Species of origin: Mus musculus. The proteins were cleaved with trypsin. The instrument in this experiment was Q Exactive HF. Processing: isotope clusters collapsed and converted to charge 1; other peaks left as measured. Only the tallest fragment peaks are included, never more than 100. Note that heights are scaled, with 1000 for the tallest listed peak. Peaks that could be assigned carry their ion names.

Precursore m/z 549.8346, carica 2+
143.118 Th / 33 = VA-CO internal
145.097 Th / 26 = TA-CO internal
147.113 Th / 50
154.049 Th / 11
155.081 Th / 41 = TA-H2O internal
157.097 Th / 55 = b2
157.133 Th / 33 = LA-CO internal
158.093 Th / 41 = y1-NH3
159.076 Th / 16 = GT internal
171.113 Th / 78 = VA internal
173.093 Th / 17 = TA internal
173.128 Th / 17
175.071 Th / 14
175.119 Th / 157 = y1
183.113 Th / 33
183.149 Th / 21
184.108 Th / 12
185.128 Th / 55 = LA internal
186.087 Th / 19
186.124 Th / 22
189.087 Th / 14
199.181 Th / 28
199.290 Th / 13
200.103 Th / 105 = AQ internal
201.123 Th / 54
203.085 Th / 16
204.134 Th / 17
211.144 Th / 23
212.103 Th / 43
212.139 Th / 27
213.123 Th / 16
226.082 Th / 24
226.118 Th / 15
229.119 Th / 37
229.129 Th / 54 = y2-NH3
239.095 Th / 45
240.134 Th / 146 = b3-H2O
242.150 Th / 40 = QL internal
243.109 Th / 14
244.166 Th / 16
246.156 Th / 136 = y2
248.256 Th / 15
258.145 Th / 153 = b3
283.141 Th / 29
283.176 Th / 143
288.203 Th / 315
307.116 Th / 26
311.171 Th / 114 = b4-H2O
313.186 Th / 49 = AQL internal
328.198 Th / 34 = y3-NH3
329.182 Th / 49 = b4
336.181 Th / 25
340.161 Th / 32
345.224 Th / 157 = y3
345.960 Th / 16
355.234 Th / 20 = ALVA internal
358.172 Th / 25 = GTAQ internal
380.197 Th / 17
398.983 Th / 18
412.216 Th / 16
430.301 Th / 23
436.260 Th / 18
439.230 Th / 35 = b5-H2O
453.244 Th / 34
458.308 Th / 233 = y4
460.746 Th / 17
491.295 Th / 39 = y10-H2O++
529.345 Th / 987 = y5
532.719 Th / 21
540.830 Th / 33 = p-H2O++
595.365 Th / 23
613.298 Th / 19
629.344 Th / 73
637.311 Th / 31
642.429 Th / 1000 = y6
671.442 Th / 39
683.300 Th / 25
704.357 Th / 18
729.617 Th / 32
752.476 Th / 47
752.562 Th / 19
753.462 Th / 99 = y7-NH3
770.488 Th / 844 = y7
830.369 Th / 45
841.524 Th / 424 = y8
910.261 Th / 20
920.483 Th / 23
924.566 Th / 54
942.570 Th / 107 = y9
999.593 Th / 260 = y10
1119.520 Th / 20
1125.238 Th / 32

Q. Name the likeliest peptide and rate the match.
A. VGTAQLALVAR
Estimated confidence: very strong, 99%

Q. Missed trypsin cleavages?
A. None present.

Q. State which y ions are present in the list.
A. y1, y2, y3, y4, y5, y6, y7, y8, y9 and y10.